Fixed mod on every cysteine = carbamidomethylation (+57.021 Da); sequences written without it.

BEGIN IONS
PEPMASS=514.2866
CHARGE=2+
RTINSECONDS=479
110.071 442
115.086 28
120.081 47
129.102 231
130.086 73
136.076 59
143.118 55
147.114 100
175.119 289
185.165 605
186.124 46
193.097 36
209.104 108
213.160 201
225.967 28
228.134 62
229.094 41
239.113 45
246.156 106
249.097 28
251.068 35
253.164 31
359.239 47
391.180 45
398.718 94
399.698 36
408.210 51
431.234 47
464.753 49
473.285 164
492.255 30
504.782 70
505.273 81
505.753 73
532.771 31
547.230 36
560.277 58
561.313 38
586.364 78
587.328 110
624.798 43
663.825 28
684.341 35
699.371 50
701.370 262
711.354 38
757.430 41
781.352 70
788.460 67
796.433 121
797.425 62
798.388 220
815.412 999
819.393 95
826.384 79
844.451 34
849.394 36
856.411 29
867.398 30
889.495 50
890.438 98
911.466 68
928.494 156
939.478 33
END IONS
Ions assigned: 175.119 y(1); 246.156 y(2); 359.239 y(3); 473.285 y(4); 587.328 y(5); 701.370 y(6); 815.412 y(7); 408.210 y(7)(2+); 928.494 y(8); 464.753 y(8)(2+); 213.160 b(2); 684.341 y(6)-NH3; 798.388 y(7)-NH3; 399.698 y(7)-NH3(2+); 911.466 y(8)-NH3; 185.165 a(2); 228.134 internal LN; 229.094 internal NN
Possible peptides:
1. VLNNNNLAR | 99%
Mods: none; Chemical formula: C42H74N16O14; Matched intensity: 53%; Measured neutral mass: 1026.559 Da; Stretches of unproven order: none

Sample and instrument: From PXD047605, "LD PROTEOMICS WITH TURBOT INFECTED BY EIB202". The sample material stems from Scophthalmus maximus. Proteins were digested with trypsin. Which instrument and fragmentation? Q Exactive HF and HCD.